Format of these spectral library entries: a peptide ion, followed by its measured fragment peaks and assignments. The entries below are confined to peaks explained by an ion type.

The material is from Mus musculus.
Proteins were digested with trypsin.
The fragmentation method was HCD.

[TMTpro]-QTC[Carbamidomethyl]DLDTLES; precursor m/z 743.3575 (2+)
187.14|119 internal-TL-CO
201.12|73 internal-DL-CO
215.14|132 internal-TL
217.08|396 y2-H2O
229.12|61 internal-DL
235.09|44 y2
243.13|131 internal-LE
276.06|69 internal-C[Carbamidomethyl]D
305.21|52 whole tag
330.17|92 y3-H2O
344.14|41 internal-DLD
344.18|22 internal-TLE
348.18|18 y3
377.11|52 internal-TC[Carbamidomethyl]D
405.28|21 a1
433.27|292 b1
504.17|34 internal-C[Carbamidomethyl]DLD
516.31|20 b2-H2O
534.32|184 b2
676.34|30 b3-H2O
694.35|194 b3
809.38|999 b4
894.47|31 a5
922.46|363 b5
1037.49|502 b6
1110.54|41 a7
1120.52|540 b7-H2O
1138.53|320 b7
1223.62|23 a8
1233.60|49 b8-H2O
1251.62|73 b8
Confidence: near certain, 99%

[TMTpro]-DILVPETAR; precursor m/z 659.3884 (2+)
158.09|134 y1-NH3
175.12|692 y1
229.13|120 y2-NH3
246.16|145 y2
305.21|121 whole tag
328.15|91 internal-PET
330.18|66 y3-NH3
347.20|307 y3
399.19|68 internal-PETA
420.24|457 b1
533.33|214 b2
556.27|297 y5-NH3
573.30|447 y5
646.41|499 b3
650.38|122 precursor-H2O²⁺
717.48|75 a4
745.48|923 b4
785.45|197 y7
898.53|999 y8
971.57|116 b6
Confidence: near certain, 99%

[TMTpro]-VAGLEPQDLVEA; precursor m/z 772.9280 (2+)
201.09|114 y2-H2O
219.10|16 y2
305.21|18 whole tag
318.17|15 y3
328.19|10 internal-DLV
341.15|999 internal-PQD
357.18|12 internal-QDL
376.29|26 a1
404.28|122 b1
454.23|119 internal-PQDL
470.19|32 internal-EPQD
475.32|65 b2
532.34|113 b3
553.30|35 internal-PQDLV
617.43|41 a4
645.43|300 b4
682.34|22 internal-PQDLVE
871.52|10 b6
981.57|11 b7-H2O
999.58|45 b7
1096.59|16 b8-H2O
1114.61|246 b8
1227.69|77 b9
1326.76|29 b10
Confidence: near certain, 99%

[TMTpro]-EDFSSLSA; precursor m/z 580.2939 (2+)
120.08|442 imm. F
159.08|66 y2-H2O
173.13|73 internal-SL-CO
177.09|436 y2
201.12|97 internal-SL
270.14|26 internal-SSL-H2O
272.16|35 y3-H2O
288.15|29 internal-SSL
290.17|21 y3
305.21|58 whole tag
359.19|21 y4-H2O
406.26|14 a1
434.26|72 b1
531.27|14 b2-H2O
549.28|555 b2
571.29|15 precursor-H2O²⁺
668.35|31 a3
696.35|255 b3
755.39|36 a4
765.37|265 b4-H2O
783.38|282 b4
842.42|82 a5
852.41|999 b5-H2O
870.42|787 b5
955.50|67 a6
965.49|108 b6-H2O
983.50|127 b6
1052.52|11 b7-H2O
Confidence: near certain, 99%